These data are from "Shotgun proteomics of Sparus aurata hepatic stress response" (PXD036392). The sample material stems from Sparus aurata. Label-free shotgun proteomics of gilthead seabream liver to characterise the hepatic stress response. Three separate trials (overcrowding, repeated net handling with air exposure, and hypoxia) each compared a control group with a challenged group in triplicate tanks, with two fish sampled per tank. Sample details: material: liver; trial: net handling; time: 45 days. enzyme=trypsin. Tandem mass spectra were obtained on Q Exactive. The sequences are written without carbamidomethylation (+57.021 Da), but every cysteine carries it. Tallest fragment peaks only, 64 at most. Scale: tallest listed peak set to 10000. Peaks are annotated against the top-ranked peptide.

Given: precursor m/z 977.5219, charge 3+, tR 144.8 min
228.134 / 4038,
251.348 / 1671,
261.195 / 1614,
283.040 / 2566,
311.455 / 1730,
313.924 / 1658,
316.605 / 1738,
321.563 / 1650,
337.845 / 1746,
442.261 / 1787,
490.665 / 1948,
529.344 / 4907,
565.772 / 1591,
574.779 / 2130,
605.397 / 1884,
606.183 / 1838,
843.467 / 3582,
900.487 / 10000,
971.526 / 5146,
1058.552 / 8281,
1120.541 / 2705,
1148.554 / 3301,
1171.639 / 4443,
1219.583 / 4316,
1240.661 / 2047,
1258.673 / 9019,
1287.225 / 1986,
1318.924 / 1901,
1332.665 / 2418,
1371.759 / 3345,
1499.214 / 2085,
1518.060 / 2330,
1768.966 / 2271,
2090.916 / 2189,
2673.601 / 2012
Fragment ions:
int. IN 228.134
y4 529.344
b12-H2O²⁺ 565.772
b12²⁺ 574.779
y7 843.467
y8 900.487
y9 971.526
y10 1058.552
b12 1148.554
y11 1171.639
b13 1219.583
y12-H2O 1240.661
y12 1258.673
b14 1332.665
y13 1371.759
Top hit: IRGFGGAMTDAAAINILSLSAGAQDQLLR
Posterior probability: 0.90
Mods: none
Theoretical neutral mass: 2929.5444 Da
Error: -0.2 ppm
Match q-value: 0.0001
Protein match: Glucosylceramidase (GBA1, A0A671WHI4)
Observed mass: 2929.544 Da
Residues whose order the peaks leave open: I1-A12, N15-I16, A23-D25, Q26-R29